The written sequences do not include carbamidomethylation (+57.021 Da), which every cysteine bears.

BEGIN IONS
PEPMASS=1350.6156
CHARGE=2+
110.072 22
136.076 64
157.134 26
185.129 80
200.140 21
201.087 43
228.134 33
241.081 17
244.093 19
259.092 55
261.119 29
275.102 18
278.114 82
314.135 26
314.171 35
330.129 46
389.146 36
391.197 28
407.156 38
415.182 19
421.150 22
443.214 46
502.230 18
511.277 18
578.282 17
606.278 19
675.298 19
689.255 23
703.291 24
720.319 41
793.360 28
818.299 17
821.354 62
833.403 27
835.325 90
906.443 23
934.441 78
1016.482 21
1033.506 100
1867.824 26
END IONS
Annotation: 110.07 (H immonium), 136.08 (Y immonium), 157.13 (a2), 185.13 (b2), 200.14 (internal NI-CO), 201.09 (internal AE), 228.13 (internal NI), 241.08 (internal EE-H2O), 244.09 (y2-NH3), 259.09 (internal EE), 261.12 (y2), 278.11 (internal YN), 314.14 (internal PTD), 314.17 (b3), 330.13 (internal AEE), 389.15 (internal EYN-H2O), 391.20 (internal YNI), 407.16 (internal EYN), 415.18 (internal PTDT), 421.15 (y3), 443.21 (b4), 578.28 (a5), 606.28 (b5), 689.26 (internal PTDTCN), 703.29 (b6-NH3), 720.32 (b6), 818.30 (y7-NH3), 833.40 (b7), 835.33 (y7), 1867.82 (y16)
Proposed sequence: LAEEYNIPNENTQHLVPTDTCNQ
Chance of being right: 90%
Mods: only the fixed ones | Elemental formula: C113H174N32O43S | Theoretical neutral mass: 2699.2133 Da | Error: +1.2 ppm | Bonds covered: 9 of 22 | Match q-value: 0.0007 | Protein match: Odorant-binding protein (Obp1f, P08937) | Location: 150-172 | Taxon: Rattus norvegicus | Measured neutral mass: 2699.217 Da | Order taken from the database: L1-A2, P8-V16, P17-T20, N22-Q23

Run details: Source species: Rattus norvegicus. Sample conditions: method: nanoLC-MS/MS, data-dependent acquisition, label-free. The digest was prepared with trypsin.